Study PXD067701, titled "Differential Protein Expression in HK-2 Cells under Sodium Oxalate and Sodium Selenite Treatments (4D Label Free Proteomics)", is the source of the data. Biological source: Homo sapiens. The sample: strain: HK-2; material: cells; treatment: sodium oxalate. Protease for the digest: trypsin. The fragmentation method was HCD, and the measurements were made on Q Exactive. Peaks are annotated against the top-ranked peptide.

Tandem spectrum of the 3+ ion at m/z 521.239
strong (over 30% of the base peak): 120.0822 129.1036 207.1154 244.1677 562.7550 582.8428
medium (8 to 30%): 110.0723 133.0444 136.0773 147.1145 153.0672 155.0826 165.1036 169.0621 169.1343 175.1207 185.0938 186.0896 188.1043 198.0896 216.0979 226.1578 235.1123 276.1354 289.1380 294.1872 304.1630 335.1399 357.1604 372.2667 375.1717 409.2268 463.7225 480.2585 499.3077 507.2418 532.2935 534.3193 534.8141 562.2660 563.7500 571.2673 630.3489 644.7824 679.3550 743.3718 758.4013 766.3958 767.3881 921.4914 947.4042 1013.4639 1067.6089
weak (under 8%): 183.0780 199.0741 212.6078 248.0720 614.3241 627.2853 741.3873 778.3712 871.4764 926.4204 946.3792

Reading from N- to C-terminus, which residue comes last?
Lysine (K).

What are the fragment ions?
120.0822 = imm(F) | 129.1036 = y1-H2O | 133.0444 = imm(C(cam)) | 147.1145 = y1 | 169.0621 = b2-H2O | 226.1578 = y2-H2O | 244.1677 = y2 | 372.2667 = y3 | 463.7225 = y7^2 | 507.2418 = y8^2 | 532.2935 = y4 | 562.2660 = y9-H2O^2 | 562.7550 = y9-NH3^2 | 571.2673 = y9^2 | 644.7824 = y10^2 | 679.3550 = y5 | 766.3958 = y6 | 926.4204 = y7 | 1013.4639 = y8

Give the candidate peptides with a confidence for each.
  EGSFQSC[Carbamidomethyl]SFC[Carbamidomethyl]KPK: 99%

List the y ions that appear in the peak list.
y1, y2, y3, y4, y5, y6, y7, y8, y9 and y10.

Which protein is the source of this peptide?
Gremlin-1 (GREM1, O60565), residues 135 to 147.